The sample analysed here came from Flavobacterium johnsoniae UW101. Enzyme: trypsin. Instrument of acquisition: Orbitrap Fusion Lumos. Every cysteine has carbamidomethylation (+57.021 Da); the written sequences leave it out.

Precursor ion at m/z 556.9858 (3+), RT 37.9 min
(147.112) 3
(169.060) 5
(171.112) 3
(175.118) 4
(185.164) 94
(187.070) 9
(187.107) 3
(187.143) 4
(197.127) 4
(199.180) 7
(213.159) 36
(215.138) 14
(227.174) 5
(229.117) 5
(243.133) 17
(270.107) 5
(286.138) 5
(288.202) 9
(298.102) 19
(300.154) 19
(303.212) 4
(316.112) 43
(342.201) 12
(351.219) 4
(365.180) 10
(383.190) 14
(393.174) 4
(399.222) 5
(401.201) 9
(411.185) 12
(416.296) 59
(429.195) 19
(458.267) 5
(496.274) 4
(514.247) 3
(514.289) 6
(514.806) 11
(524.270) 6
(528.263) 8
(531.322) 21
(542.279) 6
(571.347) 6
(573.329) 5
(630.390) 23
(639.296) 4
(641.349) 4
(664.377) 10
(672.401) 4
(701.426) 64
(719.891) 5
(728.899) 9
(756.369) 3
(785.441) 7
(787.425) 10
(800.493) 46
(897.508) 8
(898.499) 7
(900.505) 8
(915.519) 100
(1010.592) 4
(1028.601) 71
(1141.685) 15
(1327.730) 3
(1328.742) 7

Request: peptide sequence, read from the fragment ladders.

With m/z 556.9858 and charge 3+, the precursor has a neutral mass of 1667.936 Da.

Beginning at water plus a proton (19.018), read the y ions from the C-terminus:
y1 147.112: +128.094 = K
y2 303.212: +156.100 = R
y3 416.296: +113.084 = L/I
y4 531.322: +115.026 = D
y5 630.390: +99.068 = V
y6 701.426: +71.036 = A
y7 800.493: +99.067 = V
y8 915.519: +115.026 = D
y9 1028.601: +113.082 = L/I
y10 1141.685: +113.084 = L/I
What remains between the final y ion and the whole peptide (MH+)? 527.26 = residues not identified by this step

Start at 1.007 (a proton) and follow the b series from the N-terminus:
b2 213.159: +212.152 = possibly L/I + V (order not shown)
b3 342.201: +129.042 = E
b4 399.222: +57.021 = G
b5 528.263: +129.041 = E
b6 641.349: +113.086 = L/I

Sequence with mass gaps: <212.152>EGELLDVAVDLRK. I and L are not distinguished.

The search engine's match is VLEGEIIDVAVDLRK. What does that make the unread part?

212.152 = VL (calculated 212.152)
Its calculated mass is 1667.946 Da, and the precursor gives 1667.936.

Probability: 0.99
Peak labels: y8 at 915.52 | a2 at 185.16 | y9 at 1028.60 | y6 at 701.43 | y3 at 416.30 | y7 at 800.49 | EGE internal at 316.11 | b2 at 213.16 | y5 at 630.39 | y4 at 531.32 | EGE-18 internal at 298.10 | LEGE internal at 429.20 | LEG internal at 300.15 | LE internal at 243.13 | y10 at 1141.69 | LE-28 internal at 215.14 | b3 at 342.20 | y9^2 at 514.81 | y12^2 at 664.38 | EG internal at 187.07 | y13^2 at 728.90 | b5 at 528.26 | y8-18 at 897.51 | y14^2 at 785.44 | y8-17 at 898.50 | II-28 internal at 199.18 | y10^2 at 571.35 | y8^2 at 458.27 | y13-18^2 at 719.89 | EG-18 internal at 169.06 | b4 at 399.22 | ID internal at 229.12 | II internal at 227.17 | DVA internal at 286.14 | y9-18 at 1010.59 | b6 at 641.35 | y6^2 at 351.22 | y2 at 303.21 | VA internal at 171.11 | y1 at 147.11